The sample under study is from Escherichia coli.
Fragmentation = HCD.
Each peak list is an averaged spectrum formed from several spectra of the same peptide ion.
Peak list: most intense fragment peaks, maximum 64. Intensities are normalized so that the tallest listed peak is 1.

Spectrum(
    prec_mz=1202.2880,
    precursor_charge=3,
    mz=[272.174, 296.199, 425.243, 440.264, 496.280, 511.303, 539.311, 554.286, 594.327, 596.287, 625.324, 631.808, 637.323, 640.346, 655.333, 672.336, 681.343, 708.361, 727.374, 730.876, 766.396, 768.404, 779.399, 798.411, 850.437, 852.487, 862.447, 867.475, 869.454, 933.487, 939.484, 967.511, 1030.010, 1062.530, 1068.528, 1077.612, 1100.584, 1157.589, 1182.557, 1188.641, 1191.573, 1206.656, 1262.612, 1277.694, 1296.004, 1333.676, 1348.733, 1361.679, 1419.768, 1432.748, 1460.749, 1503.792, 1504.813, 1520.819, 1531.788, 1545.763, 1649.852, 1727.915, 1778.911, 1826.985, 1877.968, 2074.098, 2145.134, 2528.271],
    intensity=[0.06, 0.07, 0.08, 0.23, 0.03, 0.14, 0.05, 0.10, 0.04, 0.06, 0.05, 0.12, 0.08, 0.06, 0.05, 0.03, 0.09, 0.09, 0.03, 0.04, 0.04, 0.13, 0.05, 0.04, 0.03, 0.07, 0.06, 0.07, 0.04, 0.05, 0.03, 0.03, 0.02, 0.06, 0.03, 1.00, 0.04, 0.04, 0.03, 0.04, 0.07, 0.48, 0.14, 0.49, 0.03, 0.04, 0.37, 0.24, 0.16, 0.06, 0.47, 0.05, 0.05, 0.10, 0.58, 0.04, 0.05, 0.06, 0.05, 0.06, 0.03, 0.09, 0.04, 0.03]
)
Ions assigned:
272.174 y_2 +PR
440.264 y_4 +PA
511.303 y_5 +A
640.346 y_6 +E
768.404 y_7 +Q
867.475 y_8 +V
1077.612 y_10 +PI
539.311 y_10(2+)
1206.656 y_11 +E
1277.694 y_12 +A
1348.733 y_13 +A
1419.768 y_14 +A
1520.819 y_15 +T
1649.852 y_16 +E
1778.911 y_17 +E
1877.968 y_18 +V
939.484 y_18(2+)
2074.098 y_20 +PV
2145.134 y_21 +A
862.447 b_7
933.487 b_8 +A
1062.530 b_9 +E
1191.573 b_10 +E
596.287 b_10(2+)
1262.612 b_11 +A
631.808 b_11(2+)
1361.679 b_12 +V
681.343 b_12(2+)
1460.749 b_13 +V
730.876 b_13(2+)
1531.788 b_14 +A
766.396 b_14(2+)
1727.915 b_16 +PV
1826.985 b_17 +V
2528.271 b_24
1188.641 y_11-H2O
1503.792 y_15-NH3
672.336 b_12-H2O(2+)
1333.676 a_12
1432.748 a_13
296.199 int. PVV
425.243 int. PVVE
554.286 int. PVVEE
655.333 int. PVVEET
1504.813 y_15-NH3 iso1
Top candidate: VRYEQSVAEEAVVAPVVEETAAAEPIVQEAPAPR (confident, 99%)
Mods: none | Theoretical neutral mass: 3603.8421 Da